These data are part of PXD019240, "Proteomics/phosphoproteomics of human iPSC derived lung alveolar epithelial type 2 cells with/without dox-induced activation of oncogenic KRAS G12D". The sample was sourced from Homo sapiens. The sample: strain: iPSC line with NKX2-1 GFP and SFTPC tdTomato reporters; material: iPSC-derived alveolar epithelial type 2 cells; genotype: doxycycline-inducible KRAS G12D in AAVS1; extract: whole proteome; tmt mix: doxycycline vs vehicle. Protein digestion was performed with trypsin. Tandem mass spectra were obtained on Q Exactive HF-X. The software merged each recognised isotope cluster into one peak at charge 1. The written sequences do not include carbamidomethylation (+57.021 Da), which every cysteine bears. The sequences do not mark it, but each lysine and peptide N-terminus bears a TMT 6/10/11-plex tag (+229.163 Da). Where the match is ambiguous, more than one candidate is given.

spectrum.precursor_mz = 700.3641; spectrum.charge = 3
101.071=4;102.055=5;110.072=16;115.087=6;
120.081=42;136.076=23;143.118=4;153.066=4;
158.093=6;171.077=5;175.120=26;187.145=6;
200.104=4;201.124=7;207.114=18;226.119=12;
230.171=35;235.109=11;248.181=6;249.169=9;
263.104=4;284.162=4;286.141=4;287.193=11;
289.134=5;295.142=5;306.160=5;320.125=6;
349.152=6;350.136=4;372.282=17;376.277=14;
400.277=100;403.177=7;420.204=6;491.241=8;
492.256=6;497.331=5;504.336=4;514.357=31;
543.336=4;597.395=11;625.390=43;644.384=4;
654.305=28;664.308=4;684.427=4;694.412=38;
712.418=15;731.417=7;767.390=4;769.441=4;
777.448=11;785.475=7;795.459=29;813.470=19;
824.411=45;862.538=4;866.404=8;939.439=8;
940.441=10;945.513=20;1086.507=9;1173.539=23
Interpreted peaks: 175.120 is y1; 306.160 is y2; 420.204 is y3; 491.241 is y4; 654.305 is y5; 767.390 is y6; 824.411 is y7; 939.439 is y8; 1086.507 is y9; 1173.539 is y10; 287.193 is b1; 400.277 is b2; 497.331 is b3; 625.390 is b4; 712.418 is b5; 813.470 is b6; 158.093 is y1-NH3; 289.134 is y2-NH3; 403.177 is y3-NH3; 694.412 is b5-H2O; 795.459 is b6-H2O; 372.282 is a2; 597.395 is a4; 684.427 is a5; 785.475 is a6; 201.124 is int. IS; 207.114 is int. SF-CO; 226.119 is int. PQ; 235.109 is int. SF; 263.104 is int. FD; 286.141 is int. DGI; 320.125 is int. FDG; 349.152 is int. YAN; 350.136 is int. SFD; 101.071 is immonium Q; 120.081 is immonium F; 136.076 is immonium Y; 230.171 is intact tag
Putative peptide: GLPQSTISFDGIYANMR (0.99)
Elemental formula: C90[13C]4H148N23[15N]O28S; Calculated monoisotopic mass: 2098.0720 Da; Mass error: -0.7 ppm; Bonds covered: 16 of 16; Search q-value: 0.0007; Measured neutral mass: 2098.070 Da